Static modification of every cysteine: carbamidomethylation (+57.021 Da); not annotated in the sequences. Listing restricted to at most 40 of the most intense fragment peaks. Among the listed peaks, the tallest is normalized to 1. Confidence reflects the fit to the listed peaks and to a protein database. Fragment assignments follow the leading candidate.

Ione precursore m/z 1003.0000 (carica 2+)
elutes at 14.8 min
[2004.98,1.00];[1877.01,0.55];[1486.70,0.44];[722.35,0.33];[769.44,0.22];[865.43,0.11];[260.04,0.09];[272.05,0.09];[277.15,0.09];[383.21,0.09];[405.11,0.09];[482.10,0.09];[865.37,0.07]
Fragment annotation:
m/z 383.21: y3
m/z 1486.70: y12
m/z 277.15: b2
m/z 769.44: b6
m/z 2004.98: precursor
Candidate peptides:
- LYNKLHYCVSCAIHAR 0.90
Modifications: only the fixed ones | Calculated monoisotopic mass: 2003.9822 Da | Mass error: +1.6 ppm | Explained intensity: 56% | Backbone bonds with an ion: 4 of 15 | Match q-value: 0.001 | Measured neutral mass: 2003.985 Da

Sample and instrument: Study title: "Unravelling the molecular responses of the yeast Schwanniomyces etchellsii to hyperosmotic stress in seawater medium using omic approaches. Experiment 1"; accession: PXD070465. Sample conditions: organism: Schwanniomyces etchellsii; strain: CECT 11406; material: yeast cells. Protein digestion was performed with trypsin. The mass spectrometer used for acquisition was TripleTOF 6600+.